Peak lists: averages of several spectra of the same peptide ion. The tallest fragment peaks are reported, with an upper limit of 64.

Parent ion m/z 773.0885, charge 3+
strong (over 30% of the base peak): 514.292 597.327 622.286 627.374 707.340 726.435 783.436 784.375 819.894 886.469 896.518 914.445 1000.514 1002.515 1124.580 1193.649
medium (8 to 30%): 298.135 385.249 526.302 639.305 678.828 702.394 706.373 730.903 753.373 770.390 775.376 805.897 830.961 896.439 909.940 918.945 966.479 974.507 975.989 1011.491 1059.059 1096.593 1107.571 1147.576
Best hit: LSLGGNDLSGPIPAELGSLTHLR
Estimated probability: 99%
Modifications: none; Formula: C101H169N29O33; Intensity explained: 50%; Residues whose order the peaks leave open: L1-S2, G4-D7, A14-E15, G17-L19, T20-R23
Assignments: internal-PAE (298.135), y4 (526.302), y11 2+ (597.327), b7-H2O (639.305), y13 2+ (702.394), y21 3+ (706.373), y14 2+ (730.903), b8-NH3 (753.373), b8 (770.390), y7 (783.436), y16 2+ (830.961), b10-H2O (896.439), y8 (896.518), b10 (914.445), y20 2+ (1002.515), b11 (1011.491), y21 2+ (1059.059), y10 (1096.593), b12 (1124.580), y11 (1193.649)

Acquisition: This sample is of Zea mays origin. Fragmented using CID.